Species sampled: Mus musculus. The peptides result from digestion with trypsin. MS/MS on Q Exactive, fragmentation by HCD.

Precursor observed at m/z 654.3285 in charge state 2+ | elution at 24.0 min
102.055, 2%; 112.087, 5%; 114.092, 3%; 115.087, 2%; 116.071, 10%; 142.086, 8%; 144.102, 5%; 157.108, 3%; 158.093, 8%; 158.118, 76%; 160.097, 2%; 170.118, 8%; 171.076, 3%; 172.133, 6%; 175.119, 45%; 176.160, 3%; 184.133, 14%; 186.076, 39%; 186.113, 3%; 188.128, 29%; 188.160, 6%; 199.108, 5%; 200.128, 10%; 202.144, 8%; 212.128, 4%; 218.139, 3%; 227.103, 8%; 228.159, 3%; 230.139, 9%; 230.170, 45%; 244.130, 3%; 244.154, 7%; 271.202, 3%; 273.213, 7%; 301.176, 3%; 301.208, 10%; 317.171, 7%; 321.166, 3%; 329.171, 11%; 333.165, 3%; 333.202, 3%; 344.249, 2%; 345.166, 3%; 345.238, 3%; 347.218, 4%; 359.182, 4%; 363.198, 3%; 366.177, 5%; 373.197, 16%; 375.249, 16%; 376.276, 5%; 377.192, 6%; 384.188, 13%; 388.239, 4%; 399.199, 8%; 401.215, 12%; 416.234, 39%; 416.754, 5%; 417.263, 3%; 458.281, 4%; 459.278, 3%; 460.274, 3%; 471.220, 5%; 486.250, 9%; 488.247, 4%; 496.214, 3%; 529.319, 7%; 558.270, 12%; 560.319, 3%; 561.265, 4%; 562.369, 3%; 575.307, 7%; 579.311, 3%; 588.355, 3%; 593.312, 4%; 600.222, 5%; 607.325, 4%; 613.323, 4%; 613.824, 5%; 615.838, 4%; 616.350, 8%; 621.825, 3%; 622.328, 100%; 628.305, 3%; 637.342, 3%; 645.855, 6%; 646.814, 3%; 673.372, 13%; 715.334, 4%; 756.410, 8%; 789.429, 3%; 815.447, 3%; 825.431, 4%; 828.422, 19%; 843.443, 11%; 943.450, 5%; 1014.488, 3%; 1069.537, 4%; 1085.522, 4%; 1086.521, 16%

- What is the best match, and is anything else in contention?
  - (tmt)-ADLSGM(ox)SPER | very strong

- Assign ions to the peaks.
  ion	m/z
immonium E	102.055
immonium R-NH3	112.087
y1-H2O	157.108
y1-NH3	158.093
y1	175.119
whole tag	230.170
a1	273.213
b1	301.208
y3-NH3	384.188
a2	388.239
y3	401.215
b2	416.234
y4-NH3	471.220
y4	488.247
b3	529.319
a4	588.355
b4	616.350
parent-CH4SO 2+	622.328
y6-CH4SO	628.305
b5	673.372
y7-CH4SO	715.334
b6-CH4SO	756.410
y8-CH4SO	828.422
b7-CH4SO	843.443
y9-CH4SO	943.450
b9-CH4SO	1069.537